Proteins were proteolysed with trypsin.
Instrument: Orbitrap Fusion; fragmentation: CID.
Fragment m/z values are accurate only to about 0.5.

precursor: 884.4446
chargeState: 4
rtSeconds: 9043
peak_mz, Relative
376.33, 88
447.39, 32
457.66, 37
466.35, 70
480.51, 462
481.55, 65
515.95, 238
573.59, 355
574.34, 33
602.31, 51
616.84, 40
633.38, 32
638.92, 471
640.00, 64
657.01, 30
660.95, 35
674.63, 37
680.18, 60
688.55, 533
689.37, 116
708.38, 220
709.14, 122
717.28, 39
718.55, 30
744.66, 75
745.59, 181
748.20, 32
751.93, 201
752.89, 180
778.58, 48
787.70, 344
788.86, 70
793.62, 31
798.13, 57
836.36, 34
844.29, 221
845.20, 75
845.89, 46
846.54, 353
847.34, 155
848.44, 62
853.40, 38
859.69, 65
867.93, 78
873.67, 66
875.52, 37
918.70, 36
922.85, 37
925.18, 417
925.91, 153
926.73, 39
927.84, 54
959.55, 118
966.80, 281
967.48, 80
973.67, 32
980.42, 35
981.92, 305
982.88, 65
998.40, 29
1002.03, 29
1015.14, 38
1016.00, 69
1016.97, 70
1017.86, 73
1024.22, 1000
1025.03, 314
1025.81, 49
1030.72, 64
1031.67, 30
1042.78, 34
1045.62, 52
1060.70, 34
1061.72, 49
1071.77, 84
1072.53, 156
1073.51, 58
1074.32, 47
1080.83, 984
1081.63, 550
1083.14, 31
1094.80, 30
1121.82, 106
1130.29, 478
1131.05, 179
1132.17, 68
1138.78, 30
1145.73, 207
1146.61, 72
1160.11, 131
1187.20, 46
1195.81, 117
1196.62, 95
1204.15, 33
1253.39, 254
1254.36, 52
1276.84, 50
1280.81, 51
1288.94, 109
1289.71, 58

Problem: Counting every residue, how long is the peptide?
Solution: The peptide has 30 residues.

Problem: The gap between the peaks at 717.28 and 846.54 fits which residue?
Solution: With a residue mass of 129.04, glutamate (E) matches the gap of 129.26.

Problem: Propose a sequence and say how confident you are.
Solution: (+229.16)-ASTLDEIADMVLDNMIASGQLDESIRENVR (0.99)

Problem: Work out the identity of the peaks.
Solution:
- 1024.22: y18++
- 1080.83: y19++
- 688.55: b11++
- 1130.29: y20++
- 638.92: b10++ or y17-H2O+++
- 480.51: b7++
- 925.18: b15++
- 846.54: b6+
- 787.70: y14++
- 981.92: b16++
- 966.80: y17++
- 1253.39: y22++
- 515.95: b8++
- 844.29: y15++
- 708.38: y12++
- 1145.73: b9+
- 751.93: y13++
- 847.34: b6+ 13C
- 959.55: b7+
- 1195.81: y21++
- 1288.94: y23++
- 1071.77: y19-H2O++
- 1146.61: b9+ 13C
- 602.31: b4+
- 717.28: b5+

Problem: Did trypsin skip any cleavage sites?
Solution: After R26; 1 in total.

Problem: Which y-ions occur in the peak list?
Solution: y12, y13, y14, y15, y17, y18, y19, y20, y21, y22 and y23.